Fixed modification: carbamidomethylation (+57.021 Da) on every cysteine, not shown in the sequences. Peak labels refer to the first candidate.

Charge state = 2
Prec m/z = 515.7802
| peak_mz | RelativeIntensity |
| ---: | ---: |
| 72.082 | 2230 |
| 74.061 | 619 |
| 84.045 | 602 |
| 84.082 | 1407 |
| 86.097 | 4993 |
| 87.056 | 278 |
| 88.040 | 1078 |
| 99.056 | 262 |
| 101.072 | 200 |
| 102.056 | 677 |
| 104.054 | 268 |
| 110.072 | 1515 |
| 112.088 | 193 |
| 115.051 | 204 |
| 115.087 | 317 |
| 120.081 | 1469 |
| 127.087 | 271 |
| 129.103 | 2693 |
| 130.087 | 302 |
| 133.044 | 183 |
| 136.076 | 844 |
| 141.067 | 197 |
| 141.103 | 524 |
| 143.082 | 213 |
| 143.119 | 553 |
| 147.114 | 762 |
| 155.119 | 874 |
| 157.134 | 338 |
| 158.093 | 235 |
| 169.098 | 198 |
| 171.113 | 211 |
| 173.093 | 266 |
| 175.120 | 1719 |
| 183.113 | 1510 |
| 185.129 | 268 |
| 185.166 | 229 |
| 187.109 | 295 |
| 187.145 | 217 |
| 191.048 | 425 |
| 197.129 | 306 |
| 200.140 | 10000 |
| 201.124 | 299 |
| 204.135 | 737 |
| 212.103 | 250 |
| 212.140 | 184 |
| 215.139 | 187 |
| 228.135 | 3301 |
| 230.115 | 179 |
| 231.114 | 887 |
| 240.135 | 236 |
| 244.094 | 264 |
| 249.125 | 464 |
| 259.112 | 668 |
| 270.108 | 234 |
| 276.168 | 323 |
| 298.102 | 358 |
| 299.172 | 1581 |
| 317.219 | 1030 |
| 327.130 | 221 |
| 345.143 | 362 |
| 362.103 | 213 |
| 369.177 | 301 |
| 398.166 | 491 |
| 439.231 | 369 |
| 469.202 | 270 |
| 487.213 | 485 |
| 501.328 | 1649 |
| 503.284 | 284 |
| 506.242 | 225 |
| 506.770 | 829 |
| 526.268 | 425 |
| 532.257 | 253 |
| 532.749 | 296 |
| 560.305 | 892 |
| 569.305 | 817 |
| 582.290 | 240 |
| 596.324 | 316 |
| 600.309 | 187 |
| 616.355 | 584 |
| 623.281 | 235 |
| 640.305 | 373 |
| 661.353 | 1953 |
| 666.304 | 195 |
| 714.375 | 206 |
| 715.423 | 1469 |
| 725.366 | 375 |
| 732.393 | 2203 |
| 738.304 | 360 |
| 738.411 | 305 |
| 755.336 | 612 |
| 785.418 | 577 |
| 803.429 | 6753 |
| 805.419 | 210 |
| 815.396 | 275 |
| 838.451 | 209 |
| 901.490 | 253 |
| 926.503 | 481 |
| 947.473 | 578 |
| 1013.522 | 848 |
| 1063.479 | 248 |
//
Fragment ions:
147.114	y_1
204.135	y_2
317.219	y_3
503.284	y_5
560.305	y_6
661.353	y_7
732.393	y_8
803.429	y_9
228.135	b_2
299.172	b_3
129.103	y_1-18
130.087	y_1-17
187.109	y_2-17
714.375	y_8-18
785.418	y_9-18
87.056	a_1
200.140	a_2
115.051	int. GG
115.087	int. AA-28
143.082	int. AA
143.119	int. LG-28
157.134	int. IA-28
171.113	int. LG
173.093	int. AT
185.129	int. IA
212.103	int. ATG-18
230.115	int. ATG
244.094	int. GGE
345.143	int. TGGE
74.061	immonium T
84.045	immonium E-18
84.082	immonium K-17
86.097	immonium L/I
102.056	immonium E
Top hit: NIAATGGELGK (confident)
Backbone bonds with an ion: 8 of 10
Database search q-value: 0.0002
Observed mass: 1029.546 Da

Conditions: Species: Enterobacter cloacae. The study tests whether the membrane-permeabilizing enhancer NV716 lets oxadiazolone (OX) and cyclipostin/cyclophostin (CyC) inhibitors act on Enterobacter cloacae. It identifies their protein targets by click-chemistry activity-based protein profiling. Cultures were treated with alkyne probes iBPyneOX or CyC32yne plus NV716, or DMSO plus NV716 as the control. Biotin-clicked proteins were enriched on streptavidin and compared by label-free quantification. The sample: strain: ATCC 23355; material: cell lysate; extract: streptavidin enrichment of click-labelled proteins. Peptides were produced with trypsin as the protease. Instrument | Q Exactive Plus. Where isotope peaks gave a fragment's charge, it was converted to its singly charged m/z.